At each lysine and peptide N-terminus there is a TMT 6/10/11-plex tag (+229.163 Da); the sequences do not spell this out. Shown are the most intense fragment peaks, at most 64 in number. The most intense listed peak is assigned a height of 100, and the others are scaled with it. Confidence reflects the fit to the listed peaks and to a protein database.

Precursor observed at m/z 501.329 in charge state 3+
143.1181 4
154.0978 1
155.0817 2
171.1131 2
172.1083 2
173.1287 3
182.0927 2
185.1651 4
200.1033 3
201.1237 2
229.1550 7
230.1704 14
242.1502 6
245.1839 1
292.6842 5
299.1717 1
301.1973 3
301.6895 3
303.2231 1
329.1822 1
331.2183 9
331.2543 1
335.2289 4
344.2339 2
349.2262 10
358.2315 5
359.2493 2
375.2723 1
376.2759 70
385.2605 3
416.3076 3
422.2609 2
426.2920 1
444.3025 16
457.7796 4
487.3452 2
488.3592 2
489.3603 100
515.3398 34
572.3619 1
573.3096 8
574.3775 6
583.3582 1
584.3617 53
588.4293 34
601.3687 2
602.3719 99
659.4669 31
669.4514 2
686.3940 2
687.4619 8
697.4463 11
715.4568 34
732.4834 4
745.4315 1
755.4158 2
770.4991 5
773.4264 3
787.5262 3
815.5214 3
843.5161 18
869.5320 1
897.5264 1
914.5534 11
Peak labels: y1 (376.28); y2 (489.36); y2(2+) (245.18); y3 (588.43); y4 (659.47); y5 (787.53); b1 (331.22); b2 (444.30); b3 (515.34); b4 (602.37); b5 (715.46); b6 (843.52); b7 (914.55); y1-NH3 (359.25); y5-NH3 (770.50); b2-H2O (426.29); b4-H2O (584.36); b5-H2O (697.45); b7-NH3 (897.53); a1 (303.22); a2 (416.31); a3 (487.35); a4 (574.38); a5 (687.46); a6 (815.52); int AV-CO (143.12); int AV (171.11); int QA-CO (172.11); int SL-CO (173.13); int QA (200.10); int SL (201.12); int LQ (242.15); int QAV (299.17); int SLQ (329.18); intact tag (230.17)
Rank 1: TIASLQAVIK (99%)
Modifications: only the fixed ones | Chemical formula: C63[13C]8H126N14[15N]2O18 | Calculated monoisotopic mass: 1500.9645 Da | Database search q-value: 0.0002 | Stretches of unproven order: none

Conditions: Source organism: Drosophila melanogaster. Recorded for this sample: run type: fraction series; strain: w1118; material: thorax (skeletal muscle), male; mixed conditions: age 1 week and 8 weeks; fraction: 11. Proteins were digested with trypsin. Mass spectrometer: Orbitrap Fusion. Fragmentation method: HCD.